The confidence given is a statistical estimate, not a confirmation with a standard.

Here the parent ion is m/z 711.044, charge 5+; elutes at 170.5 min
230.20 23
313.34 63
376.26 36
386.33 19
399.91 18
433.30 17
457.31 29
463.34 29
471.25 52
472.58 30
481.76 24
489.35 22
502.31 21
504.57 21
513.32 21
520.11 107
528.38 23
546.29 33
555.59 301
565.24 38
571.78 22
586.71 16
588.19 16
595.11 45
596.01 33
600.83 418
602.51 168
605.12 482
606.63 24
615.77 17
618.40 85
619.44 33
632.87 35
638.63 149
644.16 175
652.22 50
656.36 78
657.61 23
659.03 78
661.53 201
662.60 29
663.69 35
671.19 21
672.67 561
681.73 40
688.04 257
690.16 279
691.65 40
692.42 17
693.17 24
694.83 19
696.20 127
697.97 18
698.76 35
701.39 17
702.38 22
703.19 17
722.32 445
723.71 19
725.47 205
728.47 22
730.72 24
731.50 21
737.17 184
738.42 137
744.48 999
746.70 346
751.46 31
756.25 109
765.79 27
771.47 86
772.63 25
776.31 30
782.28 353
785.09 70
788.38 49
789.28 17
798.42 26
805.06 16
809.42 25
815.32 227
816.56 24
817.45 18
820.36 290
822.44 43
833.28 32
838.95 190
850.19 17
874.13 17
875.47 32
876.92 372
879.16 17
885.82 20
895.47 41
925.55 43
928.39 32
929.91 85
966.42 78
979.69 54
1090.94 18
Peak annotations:
ion	m/z
y1 +K[TMT6plex]	376.26
y5	771.47
y8++ +SAK[TMT6plex]	644.16
y9++ +G	672.67
y10++ +V	722.32
y15+++	744.48
y16+++ +L	782.28
y18+++ +AV	838.95
b3 +[TMT6plex]-AVQ	528.38
b7	925.55
b9++ +LA	555.59
b10++ +V	605.12
b11++ +L	661.53
b12++ +G	690.16
b13++ +I	746.70
b14++ +F	820.36
b15++ +L	876.92
y14+++ or a5	725.47
y5 iso1	772.63
Possible peptides:
#1 [TMT6plex]-AVQQPDGLAVLGIFLK[TMT6plex]VGSAK[TMT6plex]PGLQK[TMT6plex], 0.99
PTMs: a TMT 6/10/11-plex tag on the N-terminus, a TMT 6/10/11-plex tag on K16, a TMT 6/10/11-plex tag on K21 and a TMT 6/10/11-plex tag on K26
Molecular formula: C153[13C]16H284N36[15N]4O41
Calculated mass: 3550.1786 Da
Intensity explained: 57%
Bonds covered: 15 of 25
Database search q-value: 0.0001
Protein match: Carbonic anhydrase 2 (CA2, P00918)
Measured neutral mass: 3550.184 Da

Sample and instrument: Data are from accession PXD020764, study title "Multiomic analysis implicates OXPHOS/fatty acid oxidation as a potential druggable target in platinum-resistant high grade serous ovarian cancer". The sample was taken from Homo sapiens. Enzyme: trypsin. The peptide ions were fragmented by CID; the mass spectrometer was Orbitrap Fusion. The fragment scans are low resolution (about ±0.5 m/z).